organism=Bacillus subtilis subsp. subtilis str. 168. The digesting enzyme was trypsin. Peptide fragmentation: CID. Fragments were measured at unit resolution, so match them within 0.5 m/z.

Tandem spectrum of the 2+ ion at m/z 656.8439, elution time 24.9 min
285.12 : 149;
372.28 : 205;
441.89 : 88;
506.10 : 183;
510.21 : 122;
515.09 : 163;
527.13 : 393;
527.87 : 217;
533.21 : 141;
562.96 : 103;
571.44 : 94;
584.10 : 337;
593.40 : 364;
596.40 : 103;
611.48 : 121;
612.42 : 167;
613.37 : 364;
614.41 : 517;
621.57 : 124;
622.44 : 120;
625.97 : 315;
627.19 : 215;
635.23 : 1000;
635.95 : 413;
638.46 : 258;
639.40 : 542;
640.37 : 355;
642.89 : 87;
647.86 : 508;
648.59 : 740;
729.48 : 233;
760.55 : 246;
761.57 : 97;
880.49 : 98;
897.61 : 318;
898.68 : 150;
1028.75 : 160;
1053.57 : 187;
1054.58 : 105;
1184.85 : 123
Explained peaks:
760.55	y6
897.61	y7
1028.75	y8
515.09	y8^2
285.12	b3
1053.57	b9
584.10	b10^2
880.49	y7-NH3
506.10	y8-H2O^2
647.86	precursor-H2O^2
761.57	y6 13C
898.68	y7 13C
1054.58	b9 13C
Peptide call: (carb)-AAVMHNTREIK, 45%
Neutral mass: 1311.673 Da